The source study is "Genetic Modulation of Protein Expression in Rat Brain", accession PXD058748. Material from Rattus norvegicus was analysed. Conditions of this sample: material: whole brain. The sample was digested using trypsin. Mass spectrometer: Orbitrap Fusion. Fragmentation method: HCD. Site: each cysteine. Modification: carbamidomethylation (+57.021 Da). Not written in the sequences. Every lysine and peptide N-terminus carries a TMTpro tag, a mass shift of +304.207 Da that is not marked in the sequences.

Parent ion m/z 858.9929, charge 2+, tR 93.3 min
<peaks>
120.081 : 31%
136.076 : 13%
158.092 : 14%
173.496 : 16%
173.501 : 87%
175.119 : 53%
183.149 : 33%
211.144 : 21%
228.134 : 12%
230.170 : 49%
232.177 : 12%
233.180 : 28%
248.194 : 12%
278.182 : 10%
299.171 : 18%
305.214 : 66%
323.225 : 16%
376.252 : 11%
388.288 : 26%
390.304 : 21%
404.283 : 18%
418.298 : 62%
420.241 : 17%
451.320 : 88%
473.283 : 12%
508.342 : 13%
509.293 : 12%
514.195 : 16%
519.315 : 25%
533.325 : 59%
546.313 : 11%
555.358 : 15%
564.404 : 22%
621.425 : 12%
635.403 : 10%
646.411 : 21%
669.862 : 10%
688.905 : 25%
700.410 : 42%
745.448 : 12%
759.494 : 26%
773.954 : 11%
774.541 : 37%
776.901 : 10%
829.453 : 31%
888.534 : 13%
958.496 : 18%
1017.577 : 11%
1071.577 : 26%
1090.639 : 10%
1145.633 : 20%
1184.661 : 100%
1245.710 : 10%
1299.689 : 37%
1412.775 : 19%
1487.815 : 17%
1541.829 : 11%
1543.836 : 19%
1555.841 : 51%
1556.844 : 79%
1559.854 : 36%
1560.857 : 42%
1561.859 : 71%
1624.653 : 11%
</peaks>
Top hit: LDLLEEQVAGAVR
Confidence: 99%
Alternative assignments: nothing close
Molecular formula: C69[13C]7H130N18[15N]2O24 | Error: -1.7 ppm | Intensity explained: 37% | Cleavages seen: 9 of 12
Assigned peaks:
  175.12 y_1
  473.28 y_5
  700.41 y_7
  829.45 y_8
  958.50 y_9
  1071.58 y_10
  1184.66 y_11
  1299.69 y_12
  418.30 b_1
  533.33 b_2
  646.41 b_3
  759.49 b_4
  888.53 b_5
  1017.58 b_6
  1145.63 b_7
  158.09 y_1-NH3
  390.30 a_1
  228.13 internal VAG
  299.17 internal QVA
  305.21 intact tag